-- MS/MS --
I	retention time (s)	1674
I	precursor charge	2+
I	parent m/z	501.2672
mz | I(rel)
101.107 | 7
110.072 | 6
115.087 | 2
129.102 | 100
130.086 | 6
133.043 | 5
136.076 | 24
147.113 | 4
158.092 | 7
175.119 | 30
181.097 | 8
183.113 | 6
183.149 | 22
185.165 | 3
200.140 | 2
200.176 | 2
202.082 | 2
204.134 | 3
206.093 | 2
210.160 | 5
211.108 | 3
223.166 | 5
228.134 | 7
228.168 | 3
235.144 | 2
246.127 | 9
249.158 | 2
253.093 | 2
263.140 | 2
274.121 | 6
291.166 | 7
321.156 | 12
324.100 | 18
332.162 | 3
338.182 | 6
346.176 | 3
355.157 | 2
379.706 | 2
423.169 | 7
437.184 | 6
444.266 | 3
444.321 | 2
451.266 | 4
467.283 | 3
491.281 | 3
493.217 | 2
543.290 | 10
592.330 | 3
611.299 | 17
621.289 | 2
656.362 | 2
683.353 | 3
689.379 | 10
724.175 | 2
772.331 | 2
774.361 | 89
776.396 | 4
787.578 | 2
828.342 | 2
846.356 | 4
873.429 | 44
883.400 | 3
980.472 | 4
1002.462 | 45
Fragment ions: {"175.119": "y1 +R", "338.182": "y2 +Y", "451.266": "y3 +I", "611.299": "y4 +C(cam)", "774.361": "y5 +Y", "873.429": "y6 +V", "228.168": "b2 +KV", "158.092": "y1-NH3", "321.156": "y2-NH3", "210.160": "b2-H2O", "101.107": "a1", "200.176": "a2", "235.144": "int VY-CO", "246.127": "int C(cam)I-CO", "263.140": "int VY", "274.121": "int C(cam)I", "324.100": "int YC(cam)", "423.169": "int VYC(cam)", "437.184": "int YC(cam)I", "133.043": "immonium C(cam)", "136.076": "immonium Y"}
Suggested sequence: KVYC(cam)IYR
Est. probability: 99%
Precursor mass error: +3.4 ppm
Share of listed intensity explained: 49%
Bonds covered: 6 of 6
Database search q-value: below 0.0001
Precursor neutral mass: 1000.520 Da

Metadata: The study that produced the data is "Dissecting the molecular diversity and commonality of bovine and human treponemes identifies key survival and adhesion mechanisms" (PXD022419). Sample details: material: cell pellet. Cleaved with trypsin. The instrument was Q Exactive.